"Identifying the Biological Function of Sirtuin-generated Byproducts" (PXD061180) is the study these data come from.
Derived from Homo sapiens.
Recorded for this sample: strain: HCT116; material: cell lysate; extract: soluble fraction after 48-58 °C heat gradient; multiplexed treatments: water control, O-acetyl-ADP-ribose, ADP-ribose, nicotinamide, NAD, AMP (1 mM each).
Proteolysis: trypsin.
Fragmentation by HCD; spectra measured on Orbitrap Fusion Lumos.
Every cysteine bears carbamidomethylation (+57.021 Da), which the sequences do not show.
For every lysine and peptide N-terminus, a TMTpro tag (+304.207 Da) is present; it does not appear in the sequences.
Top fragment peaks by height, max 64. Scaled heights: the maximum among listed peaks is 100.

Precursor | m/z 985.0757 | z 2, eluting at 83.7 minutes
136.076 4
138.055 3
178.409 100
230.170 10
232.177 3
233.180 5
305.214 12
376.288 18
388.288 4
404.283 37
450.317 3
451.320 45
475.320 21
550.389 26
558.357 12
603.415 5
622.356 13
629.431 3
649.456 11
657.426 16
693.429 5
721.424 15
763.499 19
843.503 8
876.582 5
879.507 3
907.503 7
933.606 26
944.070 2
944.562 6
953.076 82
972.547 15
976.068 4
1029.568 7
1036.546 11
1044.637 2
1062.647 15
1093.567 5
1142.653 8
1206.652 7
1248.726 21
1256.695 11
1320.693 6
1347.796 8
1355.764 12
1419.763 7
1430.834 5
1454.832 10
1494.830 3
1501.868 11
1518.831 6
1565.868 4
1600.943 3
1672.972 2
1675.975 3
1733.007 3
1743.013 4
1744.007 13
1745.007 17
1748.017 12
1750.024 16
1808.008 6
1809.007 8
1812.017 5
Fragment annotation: {"305.214": "cleaved tag", "376.288": "a1", "404.283": "b1", "451.320": "y1", "475.320": "b2", "550.389": "y2", "558.357": "b3-64", "622.356": "b3", "649.456": "y3", "657.426": "b4-64", "693.429": "a4", "721.424": "b4", "763.499": "y4", "843.503": "b5-64", "876.582": "y5", "879.507": "a5", "907.503": "b5", "933.606": "y6", "953.076": "prec-64(2+)", "972.547": "b6-64", "976.068": "prec-18(2+)", "1029.568": "b7-64", "1036.546": "b6", "1044.637": "y7-18", "1062.647": "y7", "1093.567": "b7", "1142.653": "b8-64", "1206.652": "b8", "1248.726": "y8", "1256.695": "b9-64", "1320.693": "b9", "1347.796": "y9", "1355.764": "b10-64", "1419.763": "b10", "1430.834": "y10-64", "1454.832": "b11-64", "1494.830": "y10", "1501.868": "y11-64", "1518.831": "b11", "1565.868": "y11"}
ID: VAM[Oxidation]VWEGLNVVK
P(correct): 0.99
Next best: -
Modifications: oxidation on M3
Bonds covered: 11 of 11
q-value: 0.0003
Measured neutral mass: 1968.137 Da
Order not fixed by the main ion series: none